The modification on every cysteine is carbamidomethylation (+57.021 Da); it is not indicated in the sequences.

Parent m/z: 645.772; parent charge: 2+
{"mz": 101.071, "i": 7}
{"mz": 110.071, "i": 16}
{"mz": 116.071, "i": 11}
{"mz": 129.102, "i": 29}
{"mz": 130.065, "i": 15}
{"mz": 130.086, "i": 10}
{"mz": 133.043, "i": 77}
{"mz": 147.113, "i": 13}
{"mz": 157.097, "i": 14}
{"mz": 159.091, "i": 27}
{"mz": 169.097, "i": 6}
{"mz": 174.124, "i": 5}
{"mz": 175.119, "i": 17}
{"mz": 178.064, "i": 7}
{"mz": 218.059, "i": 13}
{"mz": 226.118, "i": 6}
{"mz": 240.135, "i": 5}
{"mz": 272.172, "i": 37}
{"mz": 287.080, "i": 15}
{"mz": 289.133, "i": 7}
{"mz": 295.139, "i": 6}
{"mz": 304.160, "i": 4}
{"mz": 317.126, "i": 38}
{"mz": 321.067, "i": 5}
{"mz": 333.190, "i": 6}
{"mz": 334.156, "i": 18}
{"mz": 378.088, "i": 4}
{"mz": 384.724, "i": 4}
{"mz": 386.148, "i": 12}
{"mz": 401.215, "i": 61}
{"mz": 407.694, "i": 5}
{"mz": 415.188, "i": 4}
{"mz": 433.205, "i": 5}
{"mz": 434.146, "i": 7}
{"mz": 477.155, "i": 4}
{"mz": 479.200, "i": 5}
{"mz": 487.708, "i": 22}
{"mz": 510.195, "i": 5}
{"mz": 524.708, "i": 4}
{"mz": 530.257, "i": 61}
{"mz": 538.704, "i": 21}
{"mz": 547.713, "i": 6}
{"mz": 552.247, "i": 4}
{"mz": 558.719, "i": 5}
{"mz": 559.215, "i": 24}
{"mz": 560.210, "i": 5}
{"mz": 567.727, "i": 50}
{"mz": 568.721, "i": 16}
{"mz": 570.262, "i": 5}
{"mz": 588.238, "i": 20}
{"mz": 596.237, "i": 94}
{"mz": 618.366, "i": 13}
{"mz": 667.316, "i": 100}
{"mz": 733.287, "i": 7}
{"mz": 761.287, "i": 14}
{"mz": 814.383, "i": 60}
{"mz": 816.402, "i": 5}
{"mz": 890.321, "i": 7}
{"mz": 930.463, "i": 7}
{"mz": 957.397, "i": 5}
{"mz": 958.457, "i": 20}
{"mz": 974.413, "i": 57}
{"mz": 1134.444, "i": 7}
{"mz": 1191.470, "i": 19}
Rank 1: VGCCFHEERP [99%]
PTMs: only the fixed ones
Theoretical neutral mass: 1289.5281 Da
Explained intensity: 76%
Protein match: Glutathionylspermidine synthase pre-ATP-grasp-like domain-containing protein (FRAAL4656, Q0RGT8)
Matched peaks: 667.316: y5 | 596.237: y9++ | 133.043: imm(C(cam)) | 530.257: y4 | 401.215: y3 | 814.383: y6 | 974.413: y7 | 567.727: y8++ | 317.126: b3 | 272.172: y2 | 129.102: a2 | 559.215: y8-NH3++ | 487.708: y7++ | 588.238: b9++ | 1191.470: y9 | 334.156: y5++ | 110.071: imm(H) | 761.287: b6 | 157.097: b2 | 218.059: int(GC) | 116.071: y1 | 289.133: a3 | 1134.444: y8 | 890.321: b7 | 733.287: a6 | 510.195: b8++ | 321.067: int(CC) | 558.719: y8-H2O++ | 479.200: y7-NH3++ | 407.694: y6++ | 957.397: y7-NH3 | 378.088: int(GCC) | 477.155: b4

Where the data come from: The specimen is from Frankia alni ACN14a. Proteomic profiling of the nitrogen-fixing actinobacterium Frankia alni ACN14a to define proteins involved in its molecular dialogue with its actinorhizal plant host. Sample details: strain: ACN14a. The digestion used trypsin. Source instrument: Q Exactive.